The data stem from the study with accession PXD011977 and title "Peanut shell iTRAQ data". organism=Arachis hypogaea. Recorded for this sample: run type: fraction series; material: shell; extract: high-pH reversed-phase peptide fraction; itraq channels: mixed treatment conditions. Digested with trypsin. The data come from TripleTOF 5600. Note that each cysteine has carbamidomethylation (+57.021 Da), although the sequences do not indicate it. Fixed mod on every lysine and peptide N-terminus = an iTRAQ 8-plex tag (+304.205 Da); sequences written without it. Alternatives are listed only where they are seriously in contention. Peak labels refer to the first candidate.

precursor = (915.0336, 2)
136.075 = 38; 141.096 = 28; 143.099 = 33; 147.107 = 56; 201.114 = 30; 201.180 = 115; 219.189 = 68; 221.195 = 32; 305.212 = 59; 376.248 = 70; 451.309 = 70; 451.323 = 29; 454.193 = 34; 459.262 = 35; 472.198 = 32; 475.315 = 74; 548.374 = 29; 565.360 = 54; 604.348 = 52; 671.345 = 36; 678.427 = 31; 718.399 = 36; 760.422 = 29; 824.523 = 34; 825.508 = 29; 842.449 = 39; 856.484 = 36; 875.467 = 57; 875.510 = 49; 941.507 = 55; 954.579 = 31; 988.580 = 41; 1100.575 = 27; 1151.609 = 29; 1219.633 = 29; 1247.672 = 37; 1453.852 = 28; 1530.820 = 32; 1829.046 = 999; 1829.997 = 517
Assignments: 451.323 -> y1, 565.360 -> y3, 954.579 -> y6, 376.248 -> b1, 475.315 -> b2, 875.467 -> b6, 988.580 -> b7, 1151.609 -> b8, 604.348 -> y9-H2O^2+, 718.399 -> y11-H2O^2+, 1829.046 -> precursor, 136.075 -> imm. Y, 305.212 -> whole tag
Possible identities:
1. AVEGVDIYLGGK [very high, 99%]
PTMs: only the fixed ones; Elemental formula: C69[13C]14H137N19[15N]2O24; Calculated monoisotopic mass: 1828.0556 Da; Precursor mass error: -1.6 ppm; Bond coverage: 7 of 11; Measured neutral mass: 1828.053 Da; Order not shown by the fragments: E3-D6